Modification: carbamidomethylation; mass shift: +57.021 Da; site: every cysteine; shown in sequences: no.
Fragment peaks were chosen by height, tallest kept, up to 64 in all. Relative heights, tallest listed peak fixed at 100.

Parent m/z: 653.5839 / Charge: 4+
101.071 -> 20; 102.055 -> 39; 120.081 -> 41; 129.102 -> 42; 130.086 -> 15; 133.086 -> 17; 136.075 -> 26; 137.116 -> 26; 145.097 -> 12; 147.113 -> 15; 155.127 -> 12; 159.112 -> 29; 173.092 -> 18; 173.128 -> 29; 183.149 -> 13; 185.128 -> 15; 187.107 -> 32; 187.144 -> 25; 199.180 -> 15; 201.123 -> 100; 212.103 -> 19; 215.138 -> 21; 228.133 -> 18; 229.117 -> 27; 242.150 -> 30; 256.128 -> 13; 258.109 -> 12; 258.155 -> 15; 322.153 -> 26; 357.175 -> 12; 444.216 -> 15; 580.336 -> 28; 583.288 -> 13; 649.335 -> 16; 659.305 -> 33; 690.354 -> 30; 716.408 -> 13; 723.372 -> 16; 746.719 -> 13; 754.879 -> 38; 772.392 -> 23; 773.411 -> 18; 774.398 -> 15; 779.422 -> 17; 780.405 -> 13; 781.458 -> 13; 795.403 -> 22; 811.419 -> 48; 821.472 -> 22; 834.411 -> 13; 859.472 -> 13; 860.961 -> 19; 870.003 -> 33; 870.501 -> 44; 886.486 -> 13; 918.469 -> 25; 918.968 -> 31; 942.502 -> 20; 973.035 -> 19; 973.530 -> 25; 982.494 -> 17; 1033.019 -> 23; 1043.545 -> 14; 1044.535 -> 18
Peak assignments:
mz,ion
811.419,y(13)++
120.081,immonium F
102.055,immonium E
754.879,y(12)++
187.107,b(2)
918.968,y(15)++ 13C
690.354,y(11)++
159.112,a(2)
322.153,y(2)
918.469,y(15)++
1033.019,y(17)++
101.071,immonium Q
860.961,y(14)++
779.422,y(13)-CH4SO++
982.494,y(16)++
258.155,y(2)-CH4SO
583.288,y(9)++
256.128,b(3)-H2O
357.175,b(4)-H2O
Hits:
1. VSSTATTQDVIETLAEKFRPDM(ox)R (confidence 0.90)
PTMs: oxidation on M22 | Elemental formula: C110H183N31O40S | Monoisotopic mass: 2610.2959 Da | Matched intensity: 33% | Cleavages seen: 10 of 22 | From protein: Afadin (AFDN, P55196) | Neutral mass: 2610.306 Da

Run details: The sample under study is from Homo sapiens. Sample conditions: material: prostate tissue (FFPE radical prostatectomy); extract: whole cell protein extract, SAX fractionated; method: Super-SILAC spike-in reference, Q Exactive. Cleavage enzyme: trypsin. The fragments were produced by HCD.